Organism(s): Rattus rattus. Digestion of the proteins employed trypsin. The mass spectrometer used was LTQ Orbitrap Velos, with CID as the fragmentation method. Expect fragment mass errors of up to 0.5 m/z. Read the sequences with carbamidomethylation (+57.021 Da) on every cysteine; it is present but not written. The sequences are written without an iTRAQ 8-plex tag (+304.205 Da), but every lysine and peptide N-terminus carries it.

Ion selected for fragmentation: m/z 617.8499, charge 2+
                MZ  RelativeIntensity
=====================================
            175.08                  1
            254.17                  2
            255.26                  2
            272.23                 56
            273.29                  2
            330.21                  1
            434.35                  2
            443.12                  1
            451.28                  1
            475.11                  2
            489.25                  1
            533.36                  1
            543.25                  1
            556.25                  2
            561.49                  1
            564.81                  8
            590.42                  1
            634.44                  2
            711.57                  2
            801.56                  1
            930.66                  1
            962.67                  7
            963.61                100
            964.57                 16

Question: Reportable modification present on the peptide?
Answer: No modification to report.

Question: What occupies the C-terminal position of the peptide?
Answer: Arginine [R].

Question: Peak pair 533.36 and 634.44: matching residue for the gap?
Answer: The observed gap, 101.08, agrees with the residue mass of threonine (T), 101.05.

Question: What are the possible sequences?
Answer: EVTTIDPR - 0.98

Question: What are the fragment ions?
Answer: 963.61 -> b6; 272.23 -> y2; 964.57 -> b6 M+1; 254.17 -> y2-H2O; 434.35 -> b1; 634.44 -> b3; 533.36 -> b2

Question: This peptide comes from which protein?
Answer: ATP-dependent RNA helicase DHX8 (Dhx8, A0A0G2K283, Rattus norvegicus), residues 1188 to 1195.

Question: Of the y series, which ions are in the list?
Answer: y2.